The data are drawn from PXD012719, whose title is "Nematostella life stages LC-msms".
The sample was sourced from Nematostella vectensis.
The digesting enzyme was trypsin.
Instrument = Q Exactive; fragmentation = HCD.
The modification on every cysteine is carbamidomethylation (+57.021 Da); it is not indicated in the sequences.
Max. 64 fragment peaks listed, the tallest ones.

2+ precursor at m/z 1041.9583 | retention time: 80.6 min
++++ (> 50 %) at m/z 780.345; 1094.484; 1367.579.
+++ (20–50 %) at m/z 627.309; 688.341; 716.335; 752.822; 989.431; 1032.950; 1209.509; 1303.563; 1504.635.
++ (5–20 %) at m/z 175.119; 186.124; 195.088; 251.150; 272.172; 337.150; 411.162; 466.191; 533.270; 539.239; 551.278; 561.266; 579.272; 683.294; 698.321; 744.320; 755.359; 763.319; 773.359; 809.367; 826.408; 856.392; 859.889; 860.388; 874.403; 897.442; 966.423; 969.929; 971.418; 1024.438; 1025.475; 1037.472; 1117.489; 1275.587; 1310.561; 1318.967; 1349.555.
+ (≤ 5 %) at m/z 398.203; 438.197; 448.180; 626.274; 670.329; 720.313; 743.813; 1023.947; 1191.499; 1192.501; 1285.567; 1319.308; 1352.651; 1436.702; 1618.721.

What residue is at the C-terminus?
R = arginine.

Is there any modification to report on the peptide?
Yes - deamidation on N10.

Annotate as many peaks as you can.
175.119 (y1) | 195.088 (int. HG) | 251.150 (int. LH) | 411.162 (int. HGTN[+0.9840]) | 438.197 (a5) | 448.180 (b5-H2O) | 466.191 (b5) | 539.239 (y4) | 551.278 (a6) | 561.266 (b6-H2O) | 579.272 (b6) | 626.274 (y5) | 683.294 (y6) | 688.341 (a7) | 698.321 (b7-H2O) | 716.335 (b7) | 720.313 (b15-H2O(2+)) | 743.813 (y14-H2O(2+)) | 744.320 (y14-H2O(2+)+i) | 752.822 (y14(2+)) | 763.319 (y7-NH3) | 773.359 (b8) | 780.345 (y7) | 809.367 (y15(2+)) | 856.392 (b9-H2O) | 859.889 (y16(2+)) | 860.388 (y16(2+)+i) | 874.403 (b9) | 966.423 (y8) | 969.929 (y18(2+)) | 971.418 (b10-H2O) | 989.431 (b10) | 1032.950 (parent-H2O(2+)) | 1094.484 (y10) | 1117.489 (b12) | 1191.499 (y11-H2O) | 1192.501 (y11-H2O+i) | 1209.509 (y11) | 1285.567 (b13-H2O) | 1303.563 (b13) | 1310.561 (y12) | 1349.555 (y13-H2O) | 1367.579 (y13) | 1504.635 (y14)

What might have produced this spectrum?
GSGYTLHGTN[+0.9840]GAWPGSGFCR
Estimated confidence: confident